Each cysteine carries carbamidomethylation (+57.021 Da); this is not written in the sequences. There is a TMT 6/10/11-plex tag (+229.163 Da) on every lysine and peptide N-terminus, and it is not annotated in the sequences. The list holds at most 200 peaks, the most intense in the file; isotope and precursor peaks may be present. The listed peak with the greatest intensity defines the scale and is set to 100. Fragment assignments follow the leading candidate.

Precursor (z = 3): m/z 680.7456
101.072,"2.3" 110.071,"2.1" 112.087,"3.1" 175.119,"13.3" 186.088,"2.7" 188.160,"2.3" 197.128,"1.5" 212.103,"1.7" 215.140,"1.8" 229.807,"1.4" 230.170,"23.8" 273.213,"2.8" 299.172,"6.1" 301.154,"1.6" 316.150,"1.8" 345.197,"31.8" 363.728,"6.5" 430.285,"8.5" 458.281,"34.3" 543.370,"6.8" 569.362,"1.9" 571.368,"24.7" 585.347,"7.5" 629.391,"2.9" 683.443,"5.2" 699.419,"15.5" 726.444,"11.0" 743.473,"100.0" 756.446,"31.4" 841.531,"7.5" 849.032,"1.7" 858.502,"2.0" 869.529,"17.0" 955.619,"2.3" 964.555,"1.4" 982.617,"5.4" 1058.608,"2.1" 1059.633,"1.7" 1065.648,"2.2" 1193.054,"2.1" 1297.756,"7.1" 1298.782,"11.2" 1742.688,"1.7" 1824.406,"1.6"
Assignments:
* 175.12 = y1 +R
* 743.47 = y4 +PNK
* 858.50 = y5 +D
* 1058.61 = y7 +TV
* 345.20 = b1 +D
* 458.28 = b2 +L
* 571.37 = b3 +I
* 699.42 = b4 +Q
* 756.45 = b5 +G
* 869.53 = b6 +L
* 982.62 = b7 +L
* 1297.76 = b10 +TVD
* 629.39 = y3-NH3
* 726.44 = y4-NH3
* 363.73 = y4-NH3++
* 1065.65 = b8-H2O
* 430.29 = a2
* 543.37 = a3
* 841.53 = a6
* 186.09 = int. QG
* 197.13 = int. LT-H2O
* 212.10 = int. PN
* 215.14 = int. LT
* 299.17 = int. IQG
* 316.15 = int. TVD
* 569.36 = int. PNK
* 101.07 = Q immonium
* 112.09 = R-NH3 immonium
* 230.17 = tag ion
Putative peptide: DLIQGLLTVDPNKR (0.99)
PTMs: only the fixed ones
Formula: C85[13C]8H160N22[15N]2O26
Calculated monoisotopic mass: 2039.2145 Da
Precursor mass error: +0.2 ppm
Bond coverage: 10 of 13
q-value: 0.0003
Source protein: Ribosomal protein S6 kinase alpha-5 (RPS6KA5, O75582)
Protein positions: 662-675
Organism: Homo sapiens
Precursor neutral mass: 2039.215 Da
Stretches of unproven order: T8-V9, P11-K13

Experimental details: The analysed material came from Homo sapiens. Protease for the digest: trypsin.